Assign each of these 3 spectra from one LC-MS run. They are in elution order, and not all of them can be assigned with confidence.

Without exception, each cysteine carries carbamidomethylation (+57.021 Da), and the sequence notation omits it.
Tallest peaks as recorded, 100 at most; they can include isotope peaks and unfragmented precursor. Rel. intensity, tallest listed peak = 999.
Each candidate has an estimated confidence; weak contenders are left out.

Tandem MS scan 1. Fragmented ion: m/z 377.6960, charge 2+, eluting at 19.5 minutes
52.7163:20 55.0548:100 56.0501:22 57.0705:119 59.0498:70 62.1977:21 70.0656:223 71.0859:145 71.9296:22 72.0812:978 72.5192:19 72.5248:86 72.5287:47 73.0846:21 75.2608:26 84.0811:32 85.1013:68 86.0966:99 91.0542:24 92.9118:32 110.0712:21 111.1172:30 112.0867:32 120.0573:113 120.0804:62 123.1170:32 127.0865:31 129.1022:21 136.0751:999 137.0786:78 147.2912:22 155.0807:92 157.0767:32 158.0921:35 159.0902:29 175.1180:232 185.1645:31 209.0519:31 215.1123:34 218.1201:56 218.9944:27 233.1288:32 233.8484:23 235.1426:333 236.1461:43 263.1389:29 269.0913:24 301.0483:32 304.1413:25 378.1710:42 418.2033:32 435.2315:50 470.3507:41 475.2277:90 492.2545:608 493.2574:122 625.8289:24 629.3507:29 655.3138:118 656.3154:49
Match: unidentified
Neutral mass: 753.377 Da

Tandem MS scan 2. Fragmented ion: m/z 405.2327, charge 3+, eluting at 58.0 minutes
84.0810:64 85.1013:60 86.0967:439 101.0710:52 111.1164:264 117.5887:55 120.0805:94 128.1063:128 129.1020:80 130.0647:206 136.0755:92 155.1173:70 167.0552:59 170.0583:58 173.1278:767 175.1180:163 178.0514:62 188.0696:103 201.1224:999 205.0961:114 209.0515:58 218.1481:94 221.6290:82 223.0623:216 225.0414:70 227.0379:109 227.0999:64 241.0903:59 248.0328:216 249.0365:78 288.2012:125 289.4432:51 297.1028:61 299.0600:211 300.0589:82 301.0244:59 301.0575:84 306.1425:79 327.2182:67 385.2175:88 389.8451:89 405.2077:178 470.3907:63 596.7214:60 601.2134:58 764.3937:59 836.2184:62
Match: unassigned
Neutral mass: 1212.676 Da

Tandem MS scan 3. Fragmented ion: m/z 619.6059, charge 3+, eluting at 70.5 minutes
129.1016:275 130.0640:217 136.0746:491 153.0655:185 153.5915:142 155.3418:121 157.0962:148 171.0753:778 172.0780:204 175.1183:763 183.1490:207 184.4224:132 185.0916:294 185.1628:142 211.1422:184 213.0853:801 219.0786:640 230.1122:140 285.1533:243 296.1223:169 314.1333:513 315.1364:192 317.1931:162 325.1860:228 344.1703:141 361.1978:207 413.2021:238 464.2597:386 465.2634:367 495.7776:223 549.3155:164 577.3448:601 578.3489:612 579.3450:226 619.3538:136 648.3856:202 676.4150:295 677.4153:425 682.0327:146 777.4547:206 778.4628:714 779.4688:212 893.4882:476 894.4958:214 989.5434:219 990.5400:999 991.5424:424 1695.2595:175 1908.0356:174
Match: unknown
Neutral mass: 1855.796 Da
Some peaks fit a peptide that may have been co-isolated: DMPDTVLFAAR [z=2] - y1 175.12, y3 317.19, y4 464.26, y5 577.34, y6 676.42, y9 989.54

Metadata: Biological source: Nitrospira moscoviensis. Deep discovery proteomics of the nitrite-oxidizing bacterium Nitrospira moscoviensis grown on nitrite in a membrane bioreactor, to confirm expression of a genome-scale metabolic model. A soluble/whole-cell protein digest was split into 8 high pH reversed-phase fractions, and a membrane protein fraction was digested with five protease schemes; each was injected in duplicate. Recorded for this sample: run type: fraction series; strain: M-1; genome: NZ_CP011801.1; material: cells; medium: NOB mineral salts medium with nitrite; setting: membrane bioreactor, steady state; extract: soluble protein fraction, high pH reversed-phase fractionated; fraction: high pH fraction 5. The sample was digested using trypsin. Note that the instrument was Q Exactive.